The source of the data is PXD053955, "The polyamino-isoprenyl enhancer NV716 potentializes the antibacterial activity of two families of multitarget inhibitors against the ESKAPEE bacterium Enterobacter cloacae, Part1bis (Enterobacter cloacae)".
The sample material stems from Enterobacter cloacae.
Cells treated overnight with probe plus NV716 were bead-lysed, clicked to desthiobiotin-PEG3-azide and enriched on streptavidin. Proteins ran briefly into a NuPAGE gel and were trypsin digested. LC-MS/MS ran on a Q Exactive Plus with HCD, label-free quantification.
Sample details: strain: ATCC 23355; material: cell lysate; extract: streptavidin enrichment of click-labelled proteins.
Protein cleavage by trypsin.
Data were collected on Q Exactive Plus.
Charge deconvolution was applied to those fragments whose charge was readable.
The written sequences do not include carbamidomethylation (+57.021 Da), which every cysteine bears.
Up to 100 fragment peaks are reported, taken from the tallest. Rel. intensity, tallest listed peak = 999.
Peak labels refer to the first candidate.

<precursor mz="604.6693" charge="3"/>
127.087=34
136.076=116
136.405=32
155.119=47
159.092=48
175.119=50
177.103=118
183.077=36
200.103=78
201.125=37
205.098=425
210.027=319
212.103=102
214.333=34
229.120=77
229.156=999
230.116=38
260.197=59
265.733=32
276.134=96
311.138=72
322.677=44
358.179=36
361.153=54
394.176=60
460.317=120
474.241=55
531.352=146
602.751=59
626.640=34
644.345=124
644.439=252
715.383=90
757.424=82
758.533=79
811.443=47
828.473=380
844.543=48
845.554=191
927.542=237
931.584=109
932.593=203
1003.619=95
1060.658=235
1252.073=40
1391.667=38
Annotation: y2 229.156 | b4 474.241 | b6 644.345 | b7 757.424 | b8 828.473 | b9 927.542 | b8-NH3 811.443 | int QTQ 358.179 | int VNM(ox) 361.153
Best hit: IVNM(ox)VALAVVEAQTQPL
Estimated confidence: highly likely, 90%
Molecular formula: C80H138N20O25S
Monoisotopic mass: 1810.9863 Da
Error: -0.1 ppm
Explained intensity: 35%
Observed mass: 1810.986 Da
Order not fixed by the main ion series: I1-M4, V5-A6, V10-Q15, P16-L17